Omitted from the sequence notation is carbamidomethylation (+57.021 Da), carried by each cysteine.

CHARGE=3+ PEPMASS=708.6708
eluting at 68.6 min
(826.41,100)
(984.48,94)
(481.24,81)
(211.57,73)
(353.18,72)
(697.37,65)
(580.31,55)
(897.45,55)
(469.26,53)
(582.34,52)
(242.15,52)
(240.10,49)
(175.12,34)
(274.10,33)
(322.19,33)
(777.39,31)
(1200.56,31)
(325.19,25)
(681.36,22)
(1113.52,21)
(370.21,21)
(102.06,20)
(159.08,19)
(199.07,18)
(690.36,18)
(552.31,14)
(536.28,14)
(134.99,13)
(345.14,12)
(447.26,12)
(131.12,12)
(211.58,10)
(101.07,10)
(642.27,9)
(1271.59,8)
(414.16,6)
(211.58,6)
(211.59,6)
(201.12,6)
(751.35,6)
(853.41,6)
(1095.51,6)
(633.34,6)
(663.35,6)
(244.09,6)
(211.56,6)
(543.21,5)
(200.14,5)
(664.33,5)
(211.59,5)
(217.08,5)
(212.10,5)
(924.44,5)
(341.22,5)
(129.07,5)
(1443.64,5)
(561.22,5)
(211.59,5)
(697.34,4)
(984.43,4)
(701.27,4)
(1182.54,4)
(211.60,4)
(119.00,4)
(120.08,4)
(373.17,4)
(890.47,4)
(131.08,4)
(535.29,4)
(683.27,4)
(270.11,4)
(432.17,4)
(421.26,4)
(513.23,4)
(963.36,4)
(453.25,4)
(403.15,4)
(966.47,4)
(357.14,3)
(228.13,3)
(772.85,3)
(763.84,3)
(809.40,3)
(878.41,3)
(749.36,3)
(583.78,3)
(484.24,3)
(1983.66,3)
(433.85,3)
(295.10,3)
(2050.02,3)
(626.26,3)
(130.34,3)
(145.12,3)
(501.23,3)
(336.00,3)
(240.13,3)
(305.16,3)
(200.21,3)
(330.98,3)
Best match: (pyro)-QQLQVTGDASESAEDIFFR
Chance of being right: 99%
Could also be: nothing close
Mods: cyclisation to pyroglutamate on the N-terminus; Formula: C92H138N24O34; Share of listed intensity explained: 76%; Protein match: Splicing factor Cactin (CACTIN, Q8WUQ7); Location: 590-608; Organism: Homo sapiens
Fragment matches: y1 = 175.12 | y2 = 322.19 | y3 = 469.26 | y4 = 582.34 | y5 = 697.37 | y6 = 826.41 | y7 = 897.45 | y8 = 984.48 | y9 = 1113.52 | y10 = 1200.56 | y11 = 1271.59 | y13 = 1443.64 | y14²⁺ = 772.85 | b2 = 240.10 | b3 = 353.18 | b4 = 481.24 | b5 = 580.31 | b6 = 681.36 | b8 = 853.41 | b9 = 924.44 | y2-NH3 = 305.16 | y8-H2O = 966.47 | y9-H2O = 1095.51 | y10-H2O = 1182.54 | y14-H2O²⁺ = 763.84 | b6-H2O = 663.35 | b6-NH3 = 664.33 | a2 = 212.10 | a3 = 325.19 | a4 = 453.25 | a5 = 552.31 | internal-TG-CO = 131.08 | internal-TG = 159.08 | internal-SE-H2O = 199.07 | internal-QV-CO = 200.14 | internal-VT = 201.12 | internal-SE = 217.08 | internal-QV = 228.13 | internal-QL = 242.15 | internal-GDA = 244.09 | internal-TGD = 274.10 | internal-LQV = 341.22 | internal-TGDA = 345.14 | internal-QLQ = 370.21 | internal-VTGD = 373.17 | internal-DASE = 403.15 | Imm-Q = 101.07 | Imm-E = 102.06 | Imm-F = 120.08

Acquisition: Origin (species): Homo sapiens. Conditions of this sample: strain: U2OS; material: cells; extract: SUMO-modified peptides enriched; method: Q Exactive HF, fractionated; fraction: fraction 2. Digestion enzyme: trypsin. The fragmentation method was HCD.